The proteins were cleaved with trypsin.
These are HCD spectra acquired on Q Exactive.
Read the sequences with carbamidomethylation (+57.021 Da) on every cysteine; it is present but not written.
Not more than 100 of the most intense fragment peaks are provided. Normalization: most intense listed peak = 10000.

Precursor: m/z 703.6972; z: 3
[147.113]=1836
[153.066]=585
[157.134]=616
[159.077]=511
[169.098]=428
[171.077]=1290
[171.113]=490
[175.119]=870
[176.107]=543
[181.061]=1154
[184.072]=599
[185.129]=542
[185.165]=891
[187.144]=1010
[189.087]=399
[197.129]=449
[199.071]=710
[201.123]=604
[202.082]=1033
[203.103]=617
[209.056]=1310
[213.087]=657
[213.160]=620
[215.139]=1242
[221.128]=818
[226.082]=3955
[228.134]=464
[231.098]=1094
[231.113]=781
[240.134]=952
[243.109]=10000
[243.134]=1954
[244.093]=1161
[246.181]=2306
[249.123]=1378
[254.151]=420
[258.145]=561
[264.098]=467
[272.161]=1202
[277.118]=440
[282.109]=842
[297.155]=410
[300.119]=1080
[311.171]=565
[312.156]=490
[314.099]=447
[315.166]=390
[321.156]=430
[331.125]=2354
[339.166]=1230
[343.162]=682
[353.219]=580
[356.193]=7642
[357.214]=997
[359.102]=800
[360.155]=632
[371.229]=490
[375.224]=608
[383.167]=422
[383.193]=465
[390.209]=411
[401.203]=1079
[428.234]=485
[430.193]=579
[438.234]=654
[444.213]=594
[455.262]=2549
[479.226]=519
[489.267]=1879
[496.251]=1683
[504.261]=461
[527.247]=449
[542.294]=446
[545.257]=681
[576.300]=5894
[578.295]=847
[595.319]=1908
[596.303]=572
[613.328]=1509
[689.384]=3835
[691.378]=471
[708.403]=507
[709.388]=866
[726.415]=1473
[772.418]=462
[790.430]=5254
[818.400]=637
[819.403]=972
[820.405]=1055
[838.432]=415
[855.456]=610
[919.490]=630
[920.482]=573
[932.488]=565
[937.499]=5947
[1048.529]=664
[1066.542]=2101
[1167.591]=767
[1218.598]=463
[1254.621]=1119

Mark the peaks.
147.11 (y1); 157.13 (AL-CO internal); 159.08 (SA internal); 171.08 (ST-H2O internal); 184.07 (SN-H2O internal); 185.13 (AL internal); 185.17 (LV-CO internal); 187.14 (TL-CO internal); 189.09 (ST internal); 197.13 (TL-H2O internal); 201.12 (LS internal); 202.08 (SN internal); 203.10 (TE-CO internal); 213.09 (TE-H2O internal); 213.16 (LV internal); 215.14 (TL internal); 221.13 (FT-CO internal); 226.08 (b2-NH3); 231.10 (TE internal); 231.11 (FT-H2O internal); 240.13 (VSA-H2O internal); 243.11 (b2); 243.13 (LE internal); 244.09 (NE internal); 246.18 (y2); 249.12 (FT internal); 254.15 (SAL-H2O internal); 258.15 (VSA internal); 272.16 (SAL internal); 277.12 (EF internal); 297.16 (LSN-H2O internal); 315.17 (LSN internal); 331.13 (SNE internal); 339.17 (b3-NH3); 343.16 (NEV internal); 356.19 (b3); 357.21 (y3-H2O); 371.23 (LVSA internal); 375.22 (y3); 401.20 (SALE internal); 430.19 (SNEV internal); 438.23 (b4-NH3); 455.26 (b4); 489.27 (y4); 542.29 (b5); 576.30 (y5); 595.32 (b6-H2O); 596.30 (b6-NH3); 613.33 (b6); 689.38 (y6); 708.40 (b7-H2O); 709.39 (b7-NH3); 726.42 (b7); 772.42 (y7-H2O); 790.43 (y7); 819.40 (y15-NH3++); 838.43 (b8-NH3); 855.46 (b8); 919.49 (y8-H2O); 937.50 (y8); 1048.53 (y9-H2O); 1066.54 (y9); 1167.59 (y10); 1254.62 (y11)

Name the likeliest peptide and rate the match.
NQLVSALESTEFTLSNEVK (confident)

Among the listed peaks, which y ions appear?
y1, y2, y3, y4, y5, y6, y7, y8, y9, y10 and y11.

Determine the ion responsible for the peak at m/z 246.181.
The peak at m/z 246.181 is y2: the last 2 residues (VK), charge 1+.

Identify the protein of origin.
Periplasmic chaperone PpiD (VSAL_I0823, B6EHK8), residues 163 to 181.